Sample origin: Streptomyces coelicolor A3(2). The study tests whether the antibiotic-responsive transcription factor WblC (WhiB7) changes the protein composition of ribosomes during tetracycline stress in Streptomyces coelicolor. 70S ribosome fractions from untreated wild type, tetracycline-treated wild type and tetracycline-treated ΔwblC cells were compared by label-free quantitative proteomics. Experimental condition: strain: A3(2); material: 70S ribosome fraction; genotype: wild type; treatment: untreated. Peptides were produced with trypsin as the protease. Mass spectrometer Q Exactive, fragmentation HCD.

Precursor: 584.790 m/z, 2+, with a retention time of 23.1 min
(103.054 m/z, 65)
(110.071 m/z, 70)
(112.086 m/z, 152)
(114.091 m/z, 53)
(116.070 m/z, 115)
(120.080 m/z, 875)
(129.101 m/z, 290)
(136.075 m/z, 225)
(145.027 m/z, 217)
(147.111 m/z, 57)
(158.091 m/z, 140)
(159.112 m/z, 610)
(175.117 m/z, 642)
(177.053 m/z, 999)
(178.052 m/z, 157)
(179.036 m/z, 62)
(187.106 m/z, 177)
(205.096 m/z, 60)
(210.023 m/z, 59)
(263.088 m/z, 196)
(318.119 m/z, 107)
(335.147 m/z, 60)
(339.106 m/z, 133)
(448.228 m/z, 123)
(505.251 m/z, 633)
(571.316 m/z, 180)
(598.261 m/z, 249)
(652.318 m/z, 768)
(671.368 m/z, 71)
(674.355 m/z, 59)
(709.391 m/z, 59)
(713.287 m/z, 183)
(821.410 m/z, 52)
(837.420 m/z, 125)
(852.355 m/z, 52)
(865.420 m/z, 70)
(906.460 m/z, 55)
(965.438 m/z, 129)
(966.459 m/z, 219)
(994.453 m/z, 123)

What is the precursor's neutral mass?
Evaluating 2 × (m/z − 1.00728) gives 1167.565 Da.

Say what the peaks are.
175.117 y1, 159.112 a2, 598.261 y4, 136.075 Imm-Y, 966.459 a8, 713.287 y5, 571.316 b5, 187.106 b2, 112.086 Imm-R-NH3, 158.091 y1-NH3, 965.438 y7-NH3, 837.420 a7, 994.453 b8, 865.420 b7, 852.355 y6-NH3

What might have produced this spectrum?
SVIRDMYER
Match probability: 99%

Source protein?
Helicase (SCO1152, Q9KZJ3), residues 633 to 641.